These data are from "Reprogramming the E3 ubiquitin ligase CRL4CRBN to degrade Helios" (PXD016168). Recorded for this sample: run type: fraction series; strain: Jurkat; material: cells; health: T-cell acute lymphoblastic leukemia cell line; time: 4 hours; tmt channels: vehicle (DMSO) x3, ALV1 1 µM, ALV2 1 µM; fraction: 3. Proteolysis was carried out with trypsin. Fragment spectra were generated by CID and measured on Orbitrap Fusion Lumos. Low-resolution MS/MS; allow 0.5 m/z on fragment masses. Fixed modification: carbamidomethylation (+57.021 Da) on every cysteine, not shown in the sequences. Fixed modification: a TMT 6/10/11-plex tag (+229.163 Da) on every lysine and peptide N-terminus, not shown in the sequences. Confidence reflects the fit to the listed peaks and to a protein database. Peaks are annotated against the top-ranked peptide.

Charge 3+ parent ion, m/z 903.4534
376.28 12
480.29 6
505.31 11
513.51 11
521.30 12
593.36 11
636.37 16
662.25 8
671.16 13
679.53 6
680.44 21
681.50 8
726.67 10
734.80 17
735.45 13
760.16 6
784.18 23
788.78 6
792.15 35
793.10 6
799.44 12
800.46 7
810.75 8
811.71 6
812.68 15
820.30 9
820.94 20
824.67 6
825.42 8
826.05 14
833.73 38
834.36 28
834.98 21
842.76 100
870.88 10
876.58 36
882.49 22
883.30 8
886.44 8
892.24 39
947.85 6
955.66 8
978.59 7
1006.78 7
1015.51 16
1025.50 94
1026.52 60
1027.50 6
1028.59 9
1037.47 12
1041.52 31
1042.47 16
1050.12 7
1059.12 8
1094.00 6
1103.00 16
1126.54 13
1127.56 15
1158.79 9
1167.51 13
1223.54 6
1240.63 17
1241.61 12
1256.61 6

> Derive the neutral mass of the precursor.
The m/z less the proton mass (1.00728), all multiplied by 3, is 2707.338 Da.

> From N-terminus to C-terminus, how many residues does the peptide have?
The peptide has 19 residues.

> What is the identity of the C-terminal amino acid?
K, that is, lysine.

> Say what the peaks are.
mz,ion
376.28,y1
505.31,y2
636.37,y3
799.44,y4
1025.50,y6
513.51,y6++
1126.54,y7
1240.63,y8
480.29,b2
593.36,b3
680.44,b4
978.59,b7
671.16,b10++
734.80,b11++
792.15,b12++
842.76,b13++
955.66,b15++
1037.47,b16++
1103.00,b17++
1167.51,b18++
1223.54,y8-NH3
681.50,b4 iso1
800.46,y4 iso1
1026.52,y6 iso1
1241.61,y8 iso1

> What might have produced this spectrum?
LHISPSNM[Oxidation]TNQNTPEYMEK
Match confidence: 0.99

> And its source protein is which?
Histone deacetylase 2 (HDAC2, Q92769), residues 344 to 362.

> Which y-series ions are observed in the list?
y1, y2, y3, y4, y6, y7 and y8.

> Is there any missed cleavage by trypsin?
Count: 0.